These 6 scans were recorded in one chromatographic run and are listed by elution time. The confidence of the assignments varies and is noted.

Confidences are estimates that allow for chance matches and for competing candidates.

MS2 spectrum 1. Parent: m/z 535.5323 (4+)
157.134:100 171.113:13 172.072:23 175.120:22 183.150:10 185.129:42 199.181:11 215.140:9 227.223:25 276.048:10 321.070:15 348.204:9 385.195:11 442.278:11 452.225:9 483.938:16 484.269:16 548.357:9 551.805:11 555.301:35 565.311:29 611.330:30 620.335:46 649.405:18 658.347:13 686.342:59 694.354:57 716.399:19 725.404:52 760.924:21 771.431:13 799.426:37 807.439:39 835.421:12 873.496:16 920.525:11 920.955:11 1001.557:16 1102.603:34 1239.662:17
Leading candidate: ALLGNC[+45.9877]APIHTQSHTLLFR with an M+1 precursor
Chance of being right: 90%
Protein match: Zona pellucida sperm-binding protein 3 isoform X1 (LOC137489883, A0AC58JMW9)
Protein's organism: Danio rerio
Measured neutral mass: 2138.100 Da (M+1 peak)
Marked peaks:
| m/z | ion |
|---|---|
| 157.134 | a2 |
| 171.113 | int. LG |
| 172.072 | int. GN |
| 175.120 | y1 |
| 185.129 | b2 |
| 215.140 | int. TL |
| 321.070 | int. GNC[+45.9877] |
| 348.204 | int. PIH |
| 483.938 | y12 3+ |
| 484.269 | y12 3+ iso1 |
| 548.357 | y4 |
| 551.805 | y9 2+ |
| 611.330 | y10-H2O 2+ |
| 620.335 | y10 2+ |
| 649.405 | y5 |
| 716.399 | y12-H2O 2+ |
| 725.404 | y12 2+ |
| 760.924 | y13 2+ |
| 835.421 | y14 2+ |
| 873.496 | y7 |
| 920.955 | y16 2+ |
| 1001.557 | y8 |
| 1102.603 | y9 |
| 1239.662 | y10 |

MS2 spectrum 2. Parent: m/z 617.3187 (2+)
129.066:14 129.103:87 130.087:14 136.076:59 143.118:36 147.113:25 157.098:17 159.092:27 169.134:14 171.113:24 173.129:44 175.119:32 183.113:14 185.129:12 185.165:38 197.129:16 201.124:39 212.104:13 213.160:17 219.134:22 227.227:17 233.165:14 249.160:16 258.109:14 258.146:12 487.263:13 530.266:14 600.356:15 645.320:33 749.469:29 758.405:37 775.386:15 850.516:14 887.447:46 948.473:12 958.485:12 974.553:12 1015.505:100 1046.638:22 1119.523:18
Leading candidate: KAGAMWLEAGLS
Chance of being right: 99%
Formula: C55H88N14O16S
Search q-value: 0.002
Protein match: Eukaryotic translation initiation factor 4 gamma 1a isoform X1 (eif4g1a, A0A8M3B020)
Protein's organism: Danio rerio
Measured neutral mass: 1232.623 Da
Marked peaks:
| m/z | ion |
|---|---|
| 159.092 | imm W |
| 183.113 | b2-NH3 |
| 201.124 | y2-H2O |
| 219.134 | y2 |
| 258.109 | int. EAG |
| 258.146 | y3-H2O |
| 645.320 | b6 |
| 758.405 | b7 |
| 887.447 | b8 |
| 958.485 | b9 |
| 1015.505 | b10 |

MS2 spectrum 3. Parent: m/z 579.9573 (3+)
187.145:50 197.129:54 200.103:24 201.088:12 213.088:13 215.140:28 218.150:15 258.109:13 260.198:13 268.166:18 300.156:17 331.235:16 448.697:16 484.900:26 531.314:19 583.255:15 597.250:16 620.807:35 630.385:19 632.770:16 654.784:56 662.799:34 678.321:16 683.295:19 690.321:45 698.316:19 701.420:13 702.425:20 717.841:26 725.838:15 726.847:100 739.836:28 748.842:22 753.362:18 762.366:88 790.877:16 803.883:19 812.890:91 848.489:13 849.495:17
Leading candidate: ITAPDMASVAGAANVAIK plus a calcium ion in place of two protons (+37.947 Da), site not determined
Chance of being right: 40%
Could also be: anything else (60%)
Measured neutral mass: 1736.850 Da
Marked peaks:
| m/z | ion |
|---|---|
| 187.145 | a2 |
| 197.129 | b2-H2O |
| 200.103 | int. AGA |
| 215.140 | b2 |
| 260.198 | y2 |
| 268.166 | b3-H2O |
| 331.235 | y3 |
| 484.900 | y15 3+ |
| 678.321 | y14 2+ |
| 717.841 | y15-H2O 2+ |
| 726.847 | y15 2+ |
| 753.362 | y16-H2O 2+ |
| 762.366 | y16 2+ |
| 803.883 | y17-H2O 2+ |
| 812.890 | y17 2+ |

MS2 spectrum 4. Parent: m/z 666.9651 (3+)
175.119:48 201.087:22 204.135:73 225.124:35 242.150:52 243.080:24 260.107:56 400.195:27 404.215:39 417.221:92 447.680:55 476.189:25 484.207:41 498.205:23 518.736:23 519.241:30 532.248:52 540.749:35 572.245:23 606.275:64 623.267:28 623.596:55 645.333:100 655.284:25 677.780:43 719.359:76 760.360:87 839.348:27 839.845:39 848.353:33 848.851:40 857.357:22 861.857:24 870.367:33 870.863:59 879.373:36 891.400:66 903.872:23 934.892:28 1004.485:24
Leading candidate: LQQELEDTLMDLDNQR + a calcium ion in place of two protons (+37.947 Da) (site open)
Chance of being right: 90%
Protein match: Myosin-11a isoform X1 (myh11a, A0A8M9QFE6)
Protein's organism: Danio rerio
Measured neutral mass: 1997.873 Da
Marked peaks:
| m/z | ion |
|---|---|
| 175.119 | y1 |
| 225.124 | b2-NH3 |
| 242.150 | b2 |
| 400.195 | y3-NH3 |
| 417.221 | y3 |
| 532.248 | y4 |
| 645.333 | y5 |
| 760.360 | y6 |
| 870.367 | y14-H2O 2+ |
| 870.863 | y14-NH3 2+ |
| 879.373 | y14 2+ |
| 891.400 | y7 |
| 934.892 | y15-NH3 2+ |
| 1004.485 | y8 |

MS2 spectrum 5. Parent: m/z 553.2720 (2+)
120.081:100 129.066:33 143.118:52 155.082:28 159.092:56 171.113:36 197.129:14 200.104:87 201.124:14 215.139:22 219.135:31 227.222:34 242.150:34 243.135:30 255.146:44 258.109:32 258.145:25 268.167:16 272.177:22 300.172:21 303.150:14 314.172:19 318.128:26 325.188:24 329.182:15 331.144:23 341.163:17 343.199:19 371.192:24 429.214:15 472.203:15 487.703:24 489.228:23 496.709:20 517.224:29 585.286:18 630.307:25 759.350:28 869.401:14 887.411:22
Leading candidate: AGAMWLEAGLS
Chance of being right: 99%
Formula: C49H76N12O15S
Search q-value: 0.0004
Protein match: Eukaryotic translation initiation factor 4 gamma 1a isoform X1 (eif4g1a, A0A8M3B020)
Protein's organism: Danio rerio
Measured neutral mass: 1104.529 Da
Marked peaks:
| m/z | ion |
|---|---|
| 129.066 | b2 |
| 159.092 | imm W |
| 200.104 | b3 |
| 201.124 | y2-H2O |
| 219.135 | y2 |
| 242.150 | int. AGL |
| 258.109 | int. EAG |
| 258.145 | y3-H2O |
| 303.150 | a4 |
| 314.172 | int. LEA |
| 329.182 | y4-H2O |
| 331.144 | b4 |
| 371.192 | int. LEAG |
| 429.214 | int. WLE |
| 489.228 | a5 |
| 517.224 | b5 |
| 630.307 | b6 |
| 759.350 | b7 |
| 869.401 | b9-H2O |
| 887.411 | b9 |

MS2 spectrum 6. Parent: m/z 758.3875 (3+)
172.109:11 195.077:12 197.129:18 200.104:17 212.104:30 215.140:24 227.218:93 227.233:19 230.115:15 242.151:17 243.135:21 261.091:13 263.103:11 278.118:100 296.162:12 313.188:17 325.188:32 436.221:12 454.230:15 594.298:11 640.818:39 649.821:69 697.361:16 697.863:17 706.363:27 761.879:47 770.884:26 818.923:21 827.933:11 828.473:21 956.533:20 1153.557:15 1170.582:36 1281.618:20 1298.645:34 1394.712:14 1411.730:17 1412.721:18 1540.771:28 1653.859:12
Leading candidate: QALESERNELQIELQTLMQ
Chance of being right: 90%
Formula: C95H161N27O35S
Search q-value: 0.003
Protein match: Myosin-9 isoform X1 (myh9b, A0AC58J082)
Protein's organism: Danio rerio
Measured neutral mass: 2272.141 Da
Marked peaks:
| m/z | ion |
|---|---|
| 172.109 | a2 |
| 197.129 | int. TL-H2O |
| 200.104 | b2 |
| 212.104 | int. QT-H2O |
| 215.140 | int. TL |
| 230.115 | int. QT |
| 242.151 | int. LQ |
| 243.135 | int. LE |
| 261.091 | y2-NH3 |
| 278.118 | y2 |
| 296.162 | b3-NH3 |
| 313.188 | b3 |
| 640.818 | b11-H2O 2+ |
| 649.821 | b11 2+ |
| 697.361 | b12-H2O 2+ |
| 697.863 | b12-H2O 2+ iso1 |
| 706.363 | b12 2+ |
| 761.879 | b13-H2O 2+ |
| 770.884 | b13 2+ |
| 818.923 | b14-NH3 2+ |
| 1153.557 | b10-NH3 |
| 1170.582 | b10 |
| 1281.618 | b11-NH3 |
| 1298.645 | b11 |
| 1394.712 | b12-NH3 |
| 1411.730 | b12 |
| 1540.771 | b13 |
| 1653.859 | b14 |

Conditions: Material from Danio rerio was analysed. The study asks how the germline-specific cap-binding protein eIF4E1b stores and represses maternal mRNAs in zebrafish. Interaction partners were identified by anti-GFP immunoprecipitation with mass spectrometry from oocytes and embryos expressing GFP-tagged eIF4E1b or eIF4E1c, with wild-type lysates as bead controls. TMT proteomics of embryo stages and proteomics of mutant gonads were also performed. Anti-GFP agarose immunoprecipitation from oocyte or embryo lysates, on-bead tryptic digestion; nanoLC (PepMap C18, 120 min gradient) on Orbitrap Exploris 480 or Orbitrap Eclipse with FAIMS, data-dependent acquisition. The peptides result from digestion with trypsin. How were the ions fragmented? By HCD.